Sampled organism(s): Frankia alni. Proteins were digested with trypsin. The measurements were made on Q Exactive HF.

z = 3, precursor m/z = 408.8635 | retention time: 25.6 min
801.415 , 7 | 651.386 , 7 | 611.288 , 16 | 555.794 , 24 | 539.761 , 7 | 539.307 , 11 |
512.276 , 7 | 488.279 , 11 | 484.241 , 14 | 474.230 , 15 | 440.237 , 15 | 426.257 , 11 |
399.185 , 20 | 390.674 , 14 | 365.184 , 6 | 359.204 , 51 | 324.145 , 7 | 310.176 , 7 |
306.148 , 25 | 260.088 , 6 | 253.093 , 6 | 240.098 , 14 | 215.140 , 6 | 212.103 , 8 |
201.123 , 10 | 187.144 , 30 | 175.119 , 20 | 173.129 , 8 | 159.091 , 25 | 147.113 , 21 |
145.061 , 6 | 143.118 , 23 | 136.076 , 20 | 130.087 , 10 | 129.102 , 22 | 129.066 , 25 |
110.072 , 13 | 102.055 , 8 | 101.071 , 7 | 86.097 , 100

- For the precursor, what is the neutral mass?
  By the relation M = (m/z − 1.00728) × 3, M is 1223.569 Da.

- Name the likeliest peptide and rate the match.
  * EQGLWHDPSR	99%

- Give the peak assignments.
  86.10 -> immonium L/I, 101.07 -> immonium Q, 102.06 -> a1, 110.07 -> immonium H, 159.09 -> immonium W, 175.12 -> y1, 240.10 -> b2-H2O, 253.09 -> int. HD, 306.15 -> y5++, 324.15 -> int. WH, 359.20 -> y3, 390.67 -> y6-NH3++, 399.19 -> y6++, 474.23 -> y4, 484.24 -> y8++, 539.76 -> y9-NH3++, 611.29 -> y5

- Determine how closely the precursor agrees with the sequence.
  +0.3 ppm, based on a calculated m/z of 408.8634.